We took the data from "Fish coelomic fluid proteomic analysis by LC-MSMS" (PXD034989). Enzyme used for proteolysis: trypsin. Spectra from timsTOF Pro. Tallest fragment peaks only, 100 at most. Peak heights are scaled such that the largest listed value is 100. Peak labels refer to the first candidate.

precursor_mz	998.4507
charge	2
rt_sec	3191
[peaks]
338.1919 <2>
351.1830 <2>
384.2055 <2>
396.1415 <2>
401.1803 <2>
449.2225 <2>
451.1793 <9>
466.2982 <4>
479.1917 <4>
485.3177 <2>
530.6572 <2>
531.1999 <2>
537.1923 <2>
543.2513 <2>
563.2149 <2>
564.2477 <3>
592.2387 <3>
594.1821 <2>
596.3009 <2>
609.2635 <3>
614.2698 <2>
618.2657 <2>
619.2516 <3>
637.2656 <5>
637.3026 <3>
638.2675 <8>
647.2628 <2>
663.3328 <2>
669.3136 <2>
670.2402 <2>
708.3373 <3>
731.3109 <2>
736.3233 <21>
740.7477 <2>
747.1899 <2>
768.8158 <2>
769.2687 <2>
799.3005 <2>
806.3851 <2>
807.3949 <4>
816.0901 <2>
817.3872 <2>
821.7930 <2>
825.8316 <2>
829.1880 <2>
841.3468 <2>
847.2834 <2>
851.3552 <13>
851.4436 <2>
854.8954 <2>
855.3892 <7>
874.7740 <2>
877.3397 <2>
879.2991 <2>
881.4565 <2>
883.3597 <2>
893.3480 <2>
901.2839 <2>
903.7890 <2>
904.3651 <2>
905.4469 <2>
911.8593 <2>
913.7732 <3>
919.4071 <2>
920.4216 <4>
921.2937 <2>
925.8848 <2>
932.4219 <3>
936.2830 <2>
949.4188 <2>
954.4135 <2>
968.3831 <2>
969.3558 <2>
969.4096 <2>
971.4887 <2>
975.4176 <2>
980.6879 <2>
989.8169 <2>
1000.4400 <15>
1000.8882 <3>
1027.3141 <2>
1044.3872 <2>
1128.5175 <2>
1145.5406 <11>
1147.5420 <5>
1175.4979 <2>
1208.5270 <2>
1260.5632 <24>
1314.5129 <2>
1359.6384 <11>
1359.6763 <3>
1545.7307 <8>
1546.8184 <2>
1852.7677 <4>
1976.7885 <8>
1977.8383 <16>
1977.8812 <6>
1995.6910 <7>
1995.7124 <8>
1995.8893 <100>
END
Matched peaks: {"WVD internal": 401.1803, "b4": 451.1793, "EYW internal": 479.1917, "YWVD internal": 564.2477, "a5": 609.2635, "b5-H2O": 619.2516, "b5": 637.2656, "a6": 708.3373, "b6": 736.3233, "y8": 806.3851, "b7": 851.3552, "y15++": 854.8954, "y16++": 919.4071, "y11-NH3": 1128.5175, "y11": 1145.5406, "y12": 1260.5632, "y13": 1359.6384, "y14": 1545.7307, "parent": 1995.8893}
Putative peptide: TGEYWVDPNQGSSEDAIK
Estimated probability: 0.90
Also possible: -
Mods: none
Chemical formula: C86H126N22O33
Calculated monoisotopic mass: 1994.8858 Da
Error: +0.5 ppm
Bonds covered: 7 of 17
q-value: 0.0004